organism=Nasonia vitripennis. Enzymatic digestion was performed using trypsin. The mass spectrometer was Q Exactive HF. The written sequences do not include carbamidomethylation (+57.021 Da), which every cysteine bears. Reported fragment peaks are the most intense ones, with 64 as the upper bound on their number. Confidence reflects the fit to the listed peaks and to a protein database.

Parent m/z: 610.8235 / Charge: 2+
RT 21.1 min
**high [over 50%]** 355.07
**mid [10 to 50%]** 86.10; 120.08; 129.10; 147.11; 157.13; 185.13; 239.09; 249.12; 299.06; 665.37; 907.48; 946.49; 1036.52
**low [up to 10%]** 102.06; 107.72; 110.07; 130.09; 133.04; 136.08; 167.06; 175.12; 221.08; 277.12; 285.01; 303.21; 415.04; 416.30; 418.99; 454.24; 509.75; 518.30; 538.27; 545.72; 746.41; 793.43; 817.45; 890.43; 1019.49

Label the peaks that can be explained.
86.10 imm L/I; 102.06 imm E; 120.08 imm F; 157.13 a2; 175.12 y1; 185.13 b2; 303.21 y2; 454.24 y7^2+; 509.75 y8-18^2+; 518.30 y4; 665.37 y5; 793.43 y6; 1019.49 y8-17; 1036.52 y8

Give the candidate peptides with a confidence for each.
- ALENQFNTKR (99%)
Probable second peptide in the scan: FEEATNDLRK (2+, m/z 611.81): 147.11 y1; 277.12 b2; 416.30 y3; 746.41 y6; 817.45 y7; 946.49 y8